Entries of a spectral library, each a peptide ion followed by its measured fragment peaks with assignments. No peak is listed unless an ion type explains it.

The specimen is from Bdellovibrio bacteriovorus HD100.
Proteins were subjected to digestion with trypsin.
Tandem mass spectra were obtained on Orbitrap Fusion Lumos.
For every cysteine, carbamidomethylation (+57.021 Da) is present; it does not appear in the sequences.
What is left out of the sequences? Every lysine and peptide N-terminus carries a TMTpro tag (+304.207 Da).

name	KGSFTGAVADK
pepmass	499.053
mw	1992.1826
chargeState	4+
#mass/charge | int | Ion
283.677 | 2.3 | y2++
305.214 | 8.8 | whole tag
369.263 | 3.8 | b1++
397.776 | 2.6 | b2++
441.288 | 23.9 | b3++
451.320 | 34.2 | y1+
514.823 | 17.1 | b4++
565.347 | 12.0 | b5++
566.346 | 40.4 | y2+
593.857 | 100.0 | b6++
629.376 | 66.8 | b7++
637.383 | 35.6 | y3+
678.911 | 10.9 | b8++
736.451 | 3.1 | y4+
Est. probability: 0.99

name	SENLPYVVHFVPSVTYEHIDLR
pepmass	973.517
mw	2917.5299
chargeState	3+
#mass/charge | int | Ion
110.071 | 40.9 | immonium H
233.127 | 6.5 | internal-PY-CO
257.138 | 7.5 | internal-HF-CO
261.123 | 12.4 | internal-PY
285.134 | 14.3 | internal-HF
288.202 | 41.3 | y2+
305.214 | 5.0 | whole tag
360.189 | 12.3 | internal-PYV
384.201 | 21.3 | internal-VHF
403.228 | 4.7 | y3+
635.329 | 28.1 | b3+
653.371 | 12.0 | y5+
672.365 | 61.6 | b9++
720.416 | 8.9 | a4+
745.899 | 31.0 | b10++
748.414 | 91.4 | b4+
795.440 | 11.5 | b11++
1008.528 | 34.9 | b6+
1046.525 | 5.0 | y8+
1047.525 | 5.3 | y8+ isotope
1079.602 | 4.7 | a7+
1107.596 | 41.7 | b7+
1145.592 | 4.1 | y9+
1178.662 | 4.7 | a8+
1206.664 | 58.1 | b8+
1232.613 | 6.3 | y10+
1311.668 | 5.2 | y11-H2O+
1312.653 | 7.3 | y11-NH3+
1326.685 | 4.5 | b9-NH3+
1329.675 | 100.0 | y11+
1428.743 | 32.5 | y12+
1575.807 | 20.8 | y13+
1712.866 | 11.4 | y14+
Est. probability: 0.99

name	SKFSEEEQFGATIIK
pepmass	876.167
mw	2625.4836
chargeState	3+
#mass/charge | int | Ion
305.214 | 15.8 | whole tag
392.245 | 6.4 | b1+
412.776 | 6.2 | b2++
451.318 | 100.0 | y1+
486.310 | 6.0 | b3++
564.402 | 94.3 | y2+
594.347 | 16.5 | b5++
658.868 | 27.7 | b6++
677.485 | 36.8 | y3+
723.390 | 47.1 | b7++
778.533 | 45.0 | y4+
787.418 | 94.7 | b8++
849.569 | 17.2 | y5+
860.950 | 29.9 | b9++
861.453 | 37.1 | b9++ isotope
870.496 | 16.0 | prec-NH3+++
889.463 | 44.5 | b10++
906.590 | 41.8 | y6+
924.983 | 27.6 | b11++
966.499 | 29.4 | b12-H2O++
975.505 | 20.6 | b12++
976.006 | 34.7 | b12++ isotope
1023.037 | 9.6 | b13-H2O++
1032.052 | 4.0 | b13++
1032.552 | 8.3 | b13++ isotope
1053.657 | 22.8 | y7+
1088.585 | 3.8 | b14++
1089.090 | 6.7 | b14++ isotope
1181.713 | 4.1 | y8+
1187.691 | 4.1 | b5+
1310.760 | 4.4 | y9+
1445.761 | 8.4 | b7+
1573.833 | 5.9 | b8+
Est. probability: 0.99

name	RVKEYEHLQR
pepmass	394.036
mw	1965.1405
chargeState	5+
#mass/charge | int | Ion
110.071 | 62.6 | immonium H
175.119 | 24.8 | y1+
277.164 | 32.0 | y4++
285.166 | 8.2 | y2-H2O+
286.150 | 9.9 | y2-NH3+
303.177 | 50.4 | y2+
305.215 | 18.6 | whole tag
374.580 | 40.1 | b4+++
416.262 | 100.0 | y3+
471.950 | 80.6 | b6+++
502.622 | 10.3 | y9+++
517.636 | 23.0 | b7+++
553.321 | 19.5 | y4+
682.366 | 8.7 | y5+
707.418 | 7.8 | b6++
Est. probability: 0.99